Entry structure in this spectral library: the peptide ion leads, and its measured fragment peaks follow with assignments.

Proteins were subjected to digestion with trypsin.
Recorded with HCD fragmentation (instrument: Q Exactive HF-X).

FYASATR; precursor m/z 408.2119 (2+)
- (103.056; 3)
- (110.073; 3)
- (112.089; 2) <immonium R-NH3>
- (116.018; 2)
- (120.082; 79) <immonium F>
- (129.104; 16)
- (130.088; 2)
- (133.045; 42)
- (136.077; 79) <immonium Y>
- (147.114; 4)
- (157.099; 10)
- (158.094; 2) <y1-NH3>
- (172.074; 2)
- (174.126; 7)
- (175.121; 17) <y1>
- (207.115; 2)
- (212.105; 4)
- (217.752; 2)
- (218.062; 3)
- (223.111; 2)
- (226.121; 3)
- (235.147; 2)
- (250.156; 4)
- (251.105; 6)
- (259.143; 6) <y2-NH3>
- (266.638; 2)
- (276.169; 2) <y2>
- (283.111; 2)
- (283.148; 57) <a2>
- (283.184; 2)
- (288.205; 2)
- (289.136; 8)
- (291.177; 2)
- (292.168; 2)
- (300.929; 3)
- (311.142; 10) <b2>
- (314.140; 3)
- (317.131; 9)
- (321.166; 5)
- (321.662; 3)
- (330.173; 11)
- (332.151; 2)
- (347.208; 4) <y3>
- (355.112; 2)
- (402.250; 4)
- (417.213; 2) <y4-NH3>
- (418.329; 2)
- (434.242; 22) <y4>
- (482.278; 6)
- (487.267; 5) <y5-H2O>
- (488.254; 3) <y5-NH3>
- (496.258; 2)
- (499.305; 80)
- (505.279; 100) <y5>
- (505.344; 2)
- (537.251; 4)
- (553.279; 2)
- (577.286; 2)
- (581.346; 3)
- (654.357; 6)
- (659.337; 17)
- (668.345; 24) <y6>
- (696.366; 2)
- (716.360; 54)
Reliability: almost certain

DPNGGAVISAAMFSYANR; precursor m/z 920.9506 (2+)
- (120.082; 26) <immonium F>
- (129.104; 14)
- (147.115; 15)
- (155.120; 10)
- (175.121; 14) <y1>
- (183.115; 9)
- (185.094; 11) <a2>
- (200.142; 100)
- (212.106; 11)
- (217.137; 9)
- (228.137; 76) <int GAV>
- (246.184; 14)
- (257.165; 15)
- (265.122; 10)
- (293.116; 18)
- (299.176; 22)
- (300.954; 10)
- (356.233; 10)
- (359.177; 13)
- (360.232; 21)
- (384.153; 10) <b4>
- (397.182; 11)
- (414.204; 40)
- (440.185; 12)
- (441.179; 15) <b5>
- (475.258; 31)
- (484.222; 9) <a6>
- (485.284; 9)
- (495.189; 12) <b6-NH3>
- (496.257; 11) <int PNGGAV>
- (512.216; 43) <b6>
- (546.299; 17)
- (583.292; 9) <a7>
- (586.365; 14)
- (594.262; 17) <b7-NH3>
- (610.303; 14) <y5>
- (611.287; 46) <b7>
- (693.368; 17)
- (724.373; 14) <b8>
- (757.375; 15) <y6>
- (808.393; 11)
- (888.415; 18) <y7>
- (895.428; 28)
- (959.451; 26) <y8>
- (1030.484; 24) <y9>
- (1042.501; 38)
- (1100.450; 12)
- (1101.450; 16)
- (1113.535; 19)
- (1117.522; 78) <y10>
- (1227.576; 25)
- (1230.609; 66) <y11>
- (1252.659; 9)
- (1287.521; 22)
- (1328.628; 39)
- (1329.662; 47)
- (1400.700; 12)
- (1427.700; 10)
- (1457.751; 9) <y14>
- (1485.770; 17)
- (1514.752; 12) <y15>
- (1542.735; 13)
- (1543.720; 9)
- (1613.756; 21)
Reliability: almost certain

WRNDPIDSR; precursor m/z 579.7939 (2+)
- (101.073; 3)
- (110.073; 5)
- (115.088; 10)
- (129.104; 21)
- (130.088; 3)
- (136.077; 2)
- (143.083; 10)
- (147.115; 5)
- (158.094; 3) <y1-NH3>
- (159.094; 3) <immonium W>
- (169.099; 2)
- (173.131; 4)
- (175.121; 10) <y1>
- (212.142; 5)
- (214.121; 3)
- (217.121; 43)
- (217.177; 2)
- (226.122; 4)
- (240.137; 15)
- (244.130; 3)
- (245.128; 3) <y2-NH3>
- (262.154; 100) <y2>
- (326.166; 5) <b2-NH3>
- (329.150; 3)
- (333.181; 2)
- (343.192; 2) <b2>
- (378.198; 5)
- (386.210; 3)
- (403.202; 3)
- (457.246; 8)
- (459.730; 3)
- (475.254; 3)
- (500.280; 2)
- (505.779; 4)
- (515.287; 2)
- (519.260; 7)
- (528.284; 5)
- (540.267; 3)
- (555.242; 2) <b4-NH3>
- (562.765; 4)
- (570.299; 5) <y5-NH3>
- (570.793; 9) <prec-H2O++>
- (571.289; 10)
- (572.265; 51) <b4>
- (587.322; 38) <y5>
- (598.310; 2)
- (599.324; 3)
- (618.329; 12)
- (718.389; 2)
- (755.391; 11)
- (785.395; 2)
- (789.424; 4)
- (816.389; 3) <y7>
- (828.397; 3)
- (860.465; 3)
- (897.433; 54) <b7>
- (913.488; 4)
- (918.456; 7)
- (930.493; 2)
- (931.494; 4)
- (940.483; 3)
- (941.489; 17)
- (984.490; 3)
- (1043.469; 3)
Reliability: almost certain

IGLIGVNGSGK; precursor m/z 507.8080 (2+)
- (102.057; 5)
- (104.054; 4)
- (110.073; 10)
- (112.077; 6)
- (120.083; 16)
- (129.104; 23) <y1-H2O>
- (130.088; 7) <y1-NH3>
- (136.064; 5)
- (136.077; 11)
- (141.104; 9)
- (143.120; 20) <a2>
- (147.115; 16) <y1>
- (157.135; 4)
- (169.136; 8)
- (171.115; 34) <b2>
- (175.121; 10)
- (185.130; 5)
- (186.126; 40) <y2-H2O>
- (197.131; 6)
- (199.183; 84)
- (201.126; 11)
- (204.137; 8) <y2>
- (214.121; 6)
- (227.178; 36)
- (229.121; 5)
- (239.178; 11)
- (278.156; 5)
- (284.200; 46) <b3>
- (291.170; 4) <y3>
- (298.216; 10)
- (335.179; 8)
- (348.193; 11) <y4>
- (369.296; 7)
- (385.214; 4)
- (419.163; 5)
- (450.208; 7)
- (462.236; 20) <y5>
- (464.238; 11)
- (467.226; 5)
- (469.237; 5)
- (516.318; 6)
- (529.248; 9)
- (547.261; 63)
- (561.307; 10) <y6>
- (581.318; 7)
- (582.319; 8)
- (587.311; 7)
- (600.309; 5)
- (617.333; 4)
- (618.328; 100) <y7>
- (629.409; 8)
- (646.328; 6)
- (710.343; 10)
- (717.370; 10)
- (731.413; 45) <y8>
- (785.500; 10)
- (787.442; 5)
- (788.406; 31)
- (800.415; 8)
- (817.463; 4)
- (823.432; 7)
- (844.499; 8) <y9>
- (901.519; 36) <y10>
- (914.545; 4)
Reliability: almost certain

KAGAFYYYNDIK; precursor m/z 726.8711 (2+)
- (101.073; 13)
- (101.109; 7) <a1>
- (110.073; 13)
- (120.083; 7) <immonium F>
- (129.068; 7)
- (129.104; 100) <y1-H2O>
- (130.088; 23) <y1-NH3>
- (136.077; 23) <immonium Y>
- (147.115; 51) <y1>
- (155.120; 8)
- (159.079; 5)
- (183.116; 7) <b2-NH3>
- (184.110; 7)
- (200.142; 13) <b2>
- (212.106; 8)
- (216.101; 9)
- (226.158; 6)
- (230.117; 13)
- (242.153; 8)
- (244.096; 7)
- (244.169; 32)
- (260.200; 50) <y2>
- (267.149; 8)
- (287.139; 7)
- (315.206; 12)
- (328.203; 9) <b4>
- (375.228; 7) <y3>
- (393.147; 8) <int YND>
- (399.189; 9)
- (402.240; 8)
- (430.238; 10)
- (434.710; 5)
- (475.272; 10) <b5>
- (489.274; 8) <y4>
- (556.205; 6)
- (557.760; 7)
- (558.296; 12)
- (566.763; 6)
- (638.337; 13) <b6>
- (652.341; 13) <y5>
- (655.424; 7)
- (671.382; 18)
- (687.377; 5)
- (698.481; 6)
- (718.358; 12) <prec-NH3++>
- (742.419; 27)
- (758.422; 6)
- (801.403; 16) <b7>
- (815.402; 17) <y6>
- (853.451; 6)
- (870.477; 9)
- (886.429; 5)
- (957.512; 16)
- (964.471; 9) <b8>
- (978.469; 20) <y7>
- (1028.551; 9)
- (1125.540; 16) <y8>
- (1129.600; 9)
- (1193.542; 40) <b10>
- (1196.572; 6) <y9>
- (1253.599; 25) <y10>
- (1292.661; 6)
- (1306.627; 7) <b11>
- (1324.639; 21) <y11>
Reliability: almost certain

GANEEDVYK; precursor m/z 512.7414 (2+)
- (101.073; 19) <a2>
- (102.057; 2) <immonium E>
- (110.073; 100)
- (110.080; 1)
- (129.068; 10) <b2>
- (129.104; 3) <y1-H2O>
- (130.088; 4) <y1-NH3>
- (136.077; 8) <immonium Y>
- (138.068; 6)
- (147.115; 9) <y1>
- (158.095; 2)
- (175.121; 16)
- (216.101; 2)
- (217.371; 1)
- (226.085; 3) <b3-NH3>
- (228.116; 6)
- (243.112; 2) <b3>
- (244.096; 5)
- (256.111; 2)
- (269.127; 2)
- (273.138; 55)
- (284.106; 2)
- (287.139; 3)
- (292.169; 1) <y2-H2O>
- (300.934; 4)
- (301.094; 1)
- (301.133; 48)
- (310.180; 13) <y2>
- (332.165; 1)
- (340.142; 5)
- (344.152; 1) <int EDV>
- (350.176; 3)
- (355.131; 1) <b4-NH3>
- (356.116; 1)
- (358.176; 2)
- (375.204; 3)
- (388.165; 4)
- (409.252; 4) <y3>
- (417.797; 1)
- (417.868; 2)
- (430.699; 3)
- (431.193; 2)
- (431.680; 5)
- (469.225; 2)
- (471.146; 1)
- (488.170; 2) <int NEED>
- (495.233; 2)
- (503.747; 11)
- (521.240; 3)
- (524.277; 7) <y4>
- (538.270; 10)
- (587.238; 1)
- (635.307; 1) <y5-H2O>
- (637.336; 10)
- (653.320; 11) <y5>
- (706.359; 4)
- (721.336; 2)
- (724.372; 89)
- (764.353; 2) <y6-H2O>
- (782.364; 8) <y6>
- (869.425; 4)
- (879.389; 8) <y7-NH3>
- (887.437; 60)
- (896.411; 13) <y7>
Reliability: almost certain